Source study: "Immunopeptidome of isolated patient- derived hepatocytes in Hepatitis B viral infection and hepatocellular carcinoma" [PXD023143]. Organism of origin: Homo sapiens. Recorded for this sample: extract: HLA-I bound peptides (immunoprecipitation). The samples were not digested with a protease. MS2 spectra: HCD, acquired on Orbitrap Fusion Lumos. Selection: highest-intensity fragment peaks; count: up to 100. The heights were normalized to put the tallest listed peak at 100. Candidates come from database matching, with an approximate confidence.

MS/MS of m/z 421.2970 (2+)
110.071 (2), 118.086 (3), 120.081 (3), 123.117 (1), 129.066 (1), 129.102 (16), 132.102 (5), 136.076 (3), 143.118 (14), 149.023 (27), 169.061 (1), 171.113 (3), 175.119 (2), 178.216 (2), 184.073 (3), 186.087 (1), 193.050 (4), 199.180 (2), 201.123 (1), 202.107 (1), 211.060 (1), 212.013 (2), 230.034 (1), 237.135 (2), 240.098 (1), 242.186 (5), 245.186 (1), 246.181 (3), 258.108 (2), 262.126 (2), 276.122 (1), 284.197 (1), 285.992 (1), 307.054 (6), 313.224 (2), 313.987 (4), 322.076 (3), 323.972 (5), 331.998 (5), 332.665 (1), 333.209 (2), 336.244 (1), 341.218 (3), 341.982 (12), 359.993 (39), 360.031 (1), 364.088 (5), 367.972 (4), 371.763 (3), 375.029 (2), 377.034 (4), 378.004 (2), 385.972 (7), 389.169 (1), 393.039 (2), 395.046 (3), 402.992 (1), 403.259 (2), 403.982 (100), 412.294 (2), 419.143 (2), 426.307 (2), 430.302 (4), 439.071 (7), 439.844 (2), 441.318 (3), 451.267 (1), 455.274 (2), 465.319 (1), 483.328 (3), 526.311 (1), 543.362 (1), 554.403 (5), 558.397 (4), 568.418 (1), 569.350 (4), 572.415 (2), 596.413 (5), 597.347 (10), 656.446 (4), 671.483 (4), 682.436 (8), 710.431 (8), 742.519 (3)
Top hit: GLLKALKV
Confidence: good, 90%
Lower-ranked matches: none in contention
Theoretical neutral mass: 840.5797 Da | Intensity explained: 12% | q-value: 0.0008 | Taxon: Homo sapiens | Precursor neutral mass: 840.579 Da | Residues whose order the peaks leave open: G1-L2
Interpreted peaks:
* 118.086 = y1
* 143.118 = a2
* 171.113 = b2
* 246.181 = y2
* 284.197 = b3
* 336.244 = y6^2
* 412.294 = b4
* 430.302 = y4
* 465.319 = b5-18
* 483.328 = b5
* 558.397 = y5
* 568.418 = a6
* 596.413 = b6
* 671.483 = y6